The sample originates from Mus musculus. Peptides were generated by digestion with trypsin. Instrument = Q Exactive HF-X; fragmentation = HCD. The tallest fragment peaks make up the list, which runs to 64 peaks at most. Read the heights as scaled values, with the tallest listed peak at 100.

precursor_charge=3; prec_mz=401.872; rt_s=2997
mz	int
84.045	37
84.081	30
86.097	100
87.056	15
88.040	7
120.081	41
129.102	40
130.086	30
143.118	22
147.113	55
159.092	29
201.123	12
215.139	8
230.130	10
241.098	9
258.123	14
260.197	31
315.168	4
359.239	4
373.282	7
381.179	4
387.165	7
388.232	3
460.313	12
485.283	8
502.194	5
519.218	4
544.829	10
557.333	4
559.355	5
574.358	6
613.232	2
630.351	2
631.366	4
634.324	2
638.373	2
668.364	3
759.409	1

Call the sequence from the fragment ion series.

With m/z 401.872 and charge 3+, the precursor has a neutral mass of 1202.594 Da.

For the y series, read from the C-terminus and start from water plus a proton (19.018):
y1 147.113: +128.095 = K
y2 260.197: +113.084 = L/I
y3 373.282: +113.085 = L/I
y4 460.313: +87.031 = S
y5 574.358: +114.045 = N
Last y -> MH+ (whole peptide): 629.24 = a gap, left open

For the b series, read from the N-terminus and start from a proton (1.007):
b2 258.123: +257.116 = possibly A + W, or E + Q
b3 387.165: +129.042 = E
b4 502.194: +115.029 = D

b 502.194 plus y 574.358 differs from the neutral mass plus two protons by 128.06 = Q

These singly charged ions give only part of the sequence: [257.116]EDQNSLLK. Any L could be I.

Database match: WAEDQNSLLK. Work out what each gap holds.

WA accounts for the 257.116 gap (calc. 257.116).
Peptide mass: 1202.593 Da (calculated).

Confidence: 0.99
Fragment annotation: 147.113 [y1] | 260.197 [y2] | 373.282 [y3] | 460.313 [y4] | 574.358 [y5] | 258.123 [b2] | 387.165 [b3] | 502.194 [b4] | 129.102 [y1-H2O] | 130.086 [y1-NH3] | 557.333 [y5-NH3] | 613.232 [b5-NH3] | 230.130 [a2] | 201.123 [int. SL] | 315.168 [int. NSL] | 84.045 [Imm-E-H2O] | 84.081 [Imm-K-NH3] | 86.097 [Imm-L/I] | 87.056 [Imm-N] | 88.040 [Imm-D] | 159.092 [Imm-W]